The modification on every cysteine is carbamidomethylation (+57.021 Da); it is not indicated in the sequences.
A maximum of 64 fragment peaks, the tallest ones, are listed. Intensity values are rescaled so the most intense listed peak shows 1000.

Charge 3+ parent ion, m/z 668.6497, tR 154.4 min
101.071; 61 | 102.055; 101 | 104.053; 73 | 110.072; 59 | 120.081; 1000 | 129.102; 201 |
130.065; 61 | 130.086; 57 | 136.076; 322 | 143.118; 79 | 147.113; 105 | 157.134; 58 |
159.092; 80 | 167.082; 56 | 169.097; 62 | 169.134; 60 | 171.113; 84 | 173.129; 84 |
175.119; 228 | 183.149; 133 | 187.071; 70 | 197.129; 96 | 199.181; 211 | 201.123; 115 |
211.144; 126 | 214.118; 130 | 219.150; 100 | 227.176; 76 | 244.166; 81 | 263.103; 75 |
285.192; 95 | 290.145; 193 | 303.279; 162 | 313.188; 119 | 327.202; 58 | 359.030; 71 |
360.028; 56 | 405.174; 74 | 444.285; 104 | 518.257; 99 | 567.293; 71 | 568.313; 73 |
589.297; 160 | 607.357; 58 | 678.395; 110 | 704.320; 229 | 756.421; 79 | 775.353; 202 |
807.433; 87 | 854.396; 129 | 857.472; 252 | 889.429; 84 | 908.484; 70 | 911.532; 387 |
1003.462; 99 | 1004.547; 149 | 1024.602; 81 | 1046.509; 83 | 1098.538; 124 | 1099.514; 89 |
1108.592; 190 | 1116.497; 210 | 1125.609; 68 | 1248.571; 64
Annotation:
175.119  y1 +R
290.145  y2 +D
405.174  y3 +D
518.257  y4 +L
589.297  y5 +A
704.320  y6 +D
775.353  y7 +A
1003.462  y9 +DL
169.097  b2 +AP
568.313  b6
854.396  b9 +GND
1116.497  b11 +FD
120.081  imm(F)
Call: APANTLGNDFDLADALDDR 99%
Molecular formula: C84H130N24O33; Theoretical neutral mass: 2002.9232 Da; Precursor mass error: +2.0 ppm; Cleavages seen: 12 of 18; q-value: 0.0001; Protein match: CD99 antigen-like protein 2 (CD99L2, Q8TCZ2); Position in protein: 110-128

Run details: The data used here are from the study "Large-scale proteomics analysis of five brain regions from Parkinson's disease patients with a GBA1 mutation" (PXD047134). Sampled organism(s): Homo sapiens. Sample conditions: material: brain tissue; clinical group: idiopathic Parkinson's disease. Proteolysis was carried out with trypsin. How were the spectra acquired? On Q Exactive HF, using HCD.